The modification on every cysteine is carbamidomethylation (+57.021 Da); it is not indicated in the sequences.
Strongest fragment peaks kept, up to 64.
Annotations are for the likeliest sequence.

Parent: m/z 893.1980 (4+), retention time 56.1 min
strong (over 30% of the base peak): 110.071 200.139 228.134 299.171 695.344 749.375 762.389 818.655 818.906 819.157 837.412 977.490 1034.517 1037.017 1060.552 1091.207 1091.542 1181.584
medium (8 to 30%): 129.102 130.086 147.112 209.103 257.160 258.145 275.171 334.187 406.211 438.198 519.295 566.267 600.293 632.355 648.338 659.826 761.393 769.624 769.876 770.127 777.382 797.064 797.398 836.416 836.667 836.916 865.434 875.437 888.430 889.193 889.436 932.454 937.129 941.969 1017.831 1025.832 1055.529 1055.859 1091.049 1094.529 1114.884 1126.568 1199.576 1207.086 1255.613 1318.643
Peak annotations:
110.07: immonium H
129.10: y1-H2O
130.09: y1-NH3
147.11: y1
200.14: a2
209.10: internal AH
228.13: b2
257.16: y2-H2O
258.15: y2-NH3
275.17: y2
299.17: b3
334.19: internal PVH
406.21: y3
438.20: internal PPQD
519.30: y4
632.36: b6
648.34: y5
659.83: y11²⁺
695.34: y12²⁺
749.38: b15²⁺
761.39: b7
777.38: y6
797.06: b24³⁺
797.40: b24³⁺+i
818.66: y31⁴⁺
818.91: y31⁴⁺+i
819.16: y31⁴⁺+2i
836.42: y32⁴⁺
836.67: y32⁴⁺+i
836.92: y32⁴⁺+2i
837.41: y23³⁺
875.44: b9
888.43: y16²⁺
932.45: b10
937.13: y27³⁺
977.49: y8
1017.83: b30³⁺
1025.83: y29³⁺
1034.52: y9
1037.02: y19²⁺
1055.53: b31³⁺
1055.86: b31³⁺+i
1060.55: b11
1091.05: b22²⁺
1091.21: y31³⁺
1091.54: y31³⁺+i
1094.53: y20²⁺
1114.88: y32³⁺
1126.57: b23²⁺
1181.58: y10
1207.09: y22²⁺
1255.61: y23²⁺
1318.64: y11
Rank 1: NLAPVHEGGGKPPQDPLSSAIDAHFGSLEELMQK
Confidence: confident
Calculated mass: 3568.7620 Da
Intensity explained: 88%
Bond coverage: 23 of 33
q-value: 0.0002

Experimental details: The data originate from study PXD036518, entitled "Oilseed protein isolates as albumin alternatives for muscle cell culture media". The digestion used trypsin. Instrument: Orbitrap Exploris 480; fragmentation: HCD.